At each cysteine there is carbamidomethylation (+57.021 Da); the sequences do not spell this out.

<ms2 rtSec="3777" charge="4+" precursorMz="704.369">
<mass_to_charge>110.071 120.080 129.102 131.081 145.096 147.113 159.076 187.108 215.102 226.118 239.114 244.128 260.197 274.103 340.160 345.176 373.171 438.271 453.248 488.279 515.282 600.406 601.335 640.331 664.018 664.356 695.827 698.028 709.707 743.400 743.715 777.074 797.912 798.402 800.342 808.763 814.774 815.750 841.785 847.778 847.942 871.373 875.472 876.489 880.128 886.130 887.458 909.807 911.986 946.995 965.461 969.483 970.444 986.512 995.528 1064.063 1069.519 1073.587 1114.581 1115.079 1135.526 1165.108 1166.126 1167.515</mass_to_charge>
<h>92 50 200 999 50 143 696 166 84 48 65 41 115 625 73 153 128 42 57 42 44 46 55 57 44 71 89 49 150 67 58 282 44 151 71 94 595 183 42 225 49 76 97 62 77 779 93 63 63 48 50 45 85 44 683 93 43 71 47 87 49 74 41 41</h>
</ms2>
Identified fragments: 147.113 [y1], 260.197 [y2], 600.406 [y5], 1073.587 [y9], 601.335 [y10^2], 946.995 [y17^2], 995.528 [y18^2], 664.018 [y18^3], 1064.063 [y19^2], 709.707 [y19^3], 1114.581 [y20^2], 743.400 [y20^3], 1165.108 [y21^2], 777.074 [y21^3], 814.774 [y22^3], 847.778 [y23^3], 886.130 [y24^3], 909.807 [y25^3], 159.076 [b2], 274.103 [b3], 373.171 [b4], 129.102 [y1-18], 986.512 [y18-18^2], 798.402 [b16-18^2], 131.081 [a2], 345.176 [a4], 187.108 [internal DV-28], 215.102 [internal DV], 226.118 [internal PAG], 239.114 [internal TH], 244.128 [internal KD], 340.160 [internal TTH], 453.248 [internal LTTH], 110.071 [imm H], 664.356 [y18^3 13C], 1115.079 [y20^2 13C]
Possible peptides: {"SADVLTTHPAGSYALEKDDKDQLVLK": "99%"}
Modifications: none
Molecular formula: C123H200N32O43
Monoisotopic mass: 2813.4447 Da
Cleavages seen: 14 of 25
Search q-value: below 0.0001
Neutral mass: 2813.447 Da
Order taken from the database: A10-E16, D18-D21, Q22-V24

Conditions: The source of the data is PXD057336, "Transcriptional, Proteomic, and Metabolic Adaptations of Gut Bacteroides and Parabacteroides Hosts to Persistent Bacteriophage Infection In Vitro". Digestion: trypsin. The instrument in this experiment was Orbitrap Exploris 480; ions were fragmented by HCD.